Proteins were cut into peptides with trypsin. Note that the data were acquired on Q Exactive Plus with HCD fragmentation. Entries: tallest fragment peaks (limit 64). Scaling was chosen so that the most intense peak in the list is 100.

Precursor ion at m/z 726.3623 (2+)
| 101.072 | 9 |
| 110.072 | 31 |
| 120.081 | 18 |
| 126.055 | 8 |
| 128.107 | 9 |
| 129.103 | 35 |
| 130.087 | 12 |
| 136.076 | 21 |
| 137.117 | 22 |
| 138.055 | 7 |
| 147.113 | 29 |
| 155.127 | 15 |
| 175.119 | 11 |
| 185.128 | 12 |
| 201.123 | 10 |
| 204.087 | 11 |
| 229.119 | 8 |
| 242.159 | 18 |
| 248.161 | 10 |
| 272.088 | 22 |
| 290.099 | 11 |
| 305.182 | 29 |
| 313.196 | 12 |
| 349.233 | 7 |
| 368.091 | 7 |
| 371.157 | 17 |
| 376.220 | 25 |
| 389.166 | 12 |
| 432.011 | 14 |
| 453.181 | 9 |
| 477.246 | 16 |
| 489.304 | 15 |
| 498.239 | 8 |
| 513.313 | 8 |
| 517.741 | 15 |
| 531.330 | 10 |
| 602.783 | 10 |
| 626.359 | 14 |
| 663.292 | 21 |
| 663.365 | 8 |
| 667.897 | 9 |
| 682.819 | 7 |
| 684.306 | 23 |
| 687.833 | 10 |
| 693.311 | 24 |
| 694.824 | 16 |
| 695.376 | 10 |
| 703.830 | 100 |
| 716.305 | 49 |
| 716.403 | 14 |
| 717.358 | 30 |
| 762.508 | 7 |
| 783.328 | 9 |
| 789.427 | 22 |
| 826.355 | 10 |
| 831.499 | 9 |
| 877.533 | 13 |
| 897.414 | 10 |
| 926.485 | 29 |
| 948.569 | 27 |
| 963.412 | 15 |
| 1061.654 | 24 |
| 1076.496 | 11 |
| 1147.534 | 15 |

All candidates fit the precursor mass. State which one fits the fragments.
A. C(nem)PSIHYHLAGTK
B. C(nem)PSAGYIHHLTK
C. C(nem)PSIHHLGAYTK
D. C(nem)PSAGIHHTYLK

(A)
Compare the matched b and y ions: 14 for A, 3 for B, 6 for C and 1 for D.

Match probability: 0.99
Peak annotations: imm(H) at 110.072 | y1-H2O at 129.103 | y1-NH3 at 130.087 | imm(Y) at 136.076 | y1 at 147.113 | y2 at 248.161 | y3 at 305.182 | y4 at 376.220 | y5 at 489.304 | b10^2 at 602.783 | y6 at 626.359 | b5 at 663.292 | prec-H2O^2 at 717.358 | y7 at 789.427 | b6 at 826.355 | y8 at 926.485 | b7 at 963.412 | b8 at 1076.496 | b9 at 1147.534